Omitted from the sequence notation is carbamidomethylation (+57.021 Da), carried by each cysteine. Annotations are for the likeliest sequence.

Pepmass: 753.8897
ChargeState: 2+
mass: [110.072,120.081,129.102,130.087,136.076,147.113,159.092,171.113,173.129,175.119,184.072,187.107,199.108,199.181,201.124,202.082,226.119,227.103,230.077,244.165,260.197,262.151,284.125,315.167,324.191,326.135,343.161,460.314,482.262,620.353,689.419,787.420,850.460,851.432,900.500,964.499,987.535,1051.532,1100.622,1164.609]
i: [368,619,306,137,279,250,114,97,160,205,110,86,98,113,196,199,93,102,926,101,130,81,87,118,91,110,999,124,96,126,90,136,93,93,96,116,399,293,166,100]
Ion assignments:
147.11	y1 +K
260.20	y2 +L
460.31	y4 +SI
964.50	y8
1051.53	y9 +S
1164.61	y10 +L
230.08	b2 +ND
343.16	b3 +L
129.10	y1-H2O
130.09	y1-NH3
787.42	y7-CH4SO
900.50	y8-CH4SO
987.54	y9-CH4SO
1100.62	y10-CH4SO
326.14	b3-NH3
202.08	a2
315.17	a3
173.13	int LS-CO
201.12	int LS
ID: NDLLSLDM(ox)ESILK (99%)
Elemental formula: C64H111N15O24S; Calculated mass: 1505.7647 Da; Matched intensity: 61%

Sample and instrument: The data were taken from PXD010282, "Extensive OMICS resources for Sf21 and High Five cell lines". Species listed for the study: Spodoptera frugiperda and Trichoplusia ni. Sample details: strain: Sf21; material: cells; extract: tryptic peptides, high pH reversed-phase prefractionated; method: MaxQuant Andromeda peak list, HCD FTMS. Enzyme used for proteolysis: trypsin. The peak lists were processed by MaxQuant, which moves fragments of known charge to their 1+ m/z.